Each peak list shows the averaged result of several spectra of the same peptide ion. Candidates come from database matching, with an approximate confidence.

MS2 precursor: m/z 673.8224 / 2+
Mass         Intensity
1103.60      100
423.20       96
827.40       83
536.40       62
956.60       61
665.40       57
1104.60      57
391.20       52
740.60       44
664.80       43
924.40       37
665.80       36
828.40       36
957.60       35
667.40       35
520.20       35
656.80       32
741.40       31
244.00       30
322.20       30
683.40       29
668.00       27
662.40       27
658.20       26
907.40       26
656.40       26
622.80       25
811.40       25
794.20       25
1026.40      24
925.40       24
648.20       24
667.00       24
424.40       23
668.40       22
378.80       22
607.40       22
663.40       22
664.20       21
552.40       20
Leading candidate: NEFESGFITFR, confident, 99%
Modifications: none | Monoisotopic mass: 1345.6303 Da | Explained intensity: 64% | Residues the ladder does not order: N1-E2, F10-R11
What each peak is: b2 = 244.00; y2 = 322.20; b3 = 391.20; y3 = 423.20; y3 M+1 = 424.40; b4 = 520.20; y4 = 536.40; y9++ = 552.40; p-H2O++ = 664.80; y5 = 683.40; y6 = 740.60; b7 = 811.40; y7 = 827.40; y7 M+1 = 828.40; b8-NH3 = 907.40; b8 = 924.40; b8 M+1 = 925.40; y8 = 956.60; y8 M+1 = 957.60; y9 = 1103.60; y9 M+1 = 1104.60

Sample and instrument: This sample is of Danio rerio origin. Acquired with CID fragmentation. Fragment masses are of low resolution, good to about 0.5 m/z.